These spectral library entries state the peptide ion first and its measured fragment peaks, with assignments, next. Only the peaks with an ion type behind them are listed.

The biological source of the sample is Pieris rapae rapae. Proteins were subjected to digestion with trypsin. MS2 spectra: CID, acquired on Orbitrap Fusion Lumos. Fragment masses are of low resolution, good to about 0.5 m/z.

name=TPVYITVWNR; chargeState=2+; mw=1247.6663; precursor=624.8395
peak_mz & RA & ion \\
298.06 & 498 & b3 \\
461.09 & 317 & b4 \\
475.15 & 608 & y3 \\
574.23 & 895 & y4 or b5 \\
615.41 & 601 & p-H2O++ \\
675.20 & 841 & y5 \\
788.33 & 999 & y6 \\
789.32 & 368 & y6 isotope \\
951.45 & 829 & y7 \\
952.39 & 462 & y7 isotope \\
1050.46 & 250 & y8 \\
Assignment confidence: 99%

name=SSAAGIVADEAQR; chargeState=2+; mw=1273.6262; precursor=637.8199
peak_mz & RA & ion \\
303.14 & 97 & y2 \\
356.02 & 108 & b5-H2O \\
374.06 & 198 & b5 or y3 \\
487.11 & 560 & b6 \\
488.06 & 106 & b6 isotope \\
503.14 & 151 & y4 \\
568.06 & 76 & b7-H2O \\
586.16 & 494 & b7 \\
587.14 & 92 & b7 isotope \\
618.27 & 580 & y5 \\
628.54 & 531 & p-H2O++ \\
657.27 & 142 & b8 \\
689.24 & 655 & y6 \\
690.21 & 272 & y6 isotope \\
772.31 & 66 & b9 \\
788.34 & 999 & y7 \\
789.25 & 344 & y7 isotope \\
901.29 & 149 & b10 or y8 \\
958.33 & 134 & y9 \\
959.25 & 84 & y9 isotope \\
Assignment confidence: 99%

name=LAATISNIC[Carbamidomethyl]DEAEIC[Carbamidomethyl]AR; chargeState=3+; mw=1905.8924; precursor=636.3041
peak_mz & RA & ion \\
406.18 & 625 & y3 \\
470.23 & 404 & b5 \\
519.16 & 876 & y4 \\
520.08 & 123 & y4 isotope \\
585.76 & 264 & b11-H2O++ \\
594.92 & 658 & b11++ \\
618.92 & 999 & y10++ \\
648.22 & 642 & y5 \\
649.24 & 275 & y5 isotope \\
694.85 & 875 & b13++ \\
719.26 & 921 & y6 \\
720.16 & 144 & y6 isotope \\
751.29 & 483 & b14++ \\
776.03 & 248 & y13++ \\
784.30 & 122 & b8 \\
Assignment confidence: 99%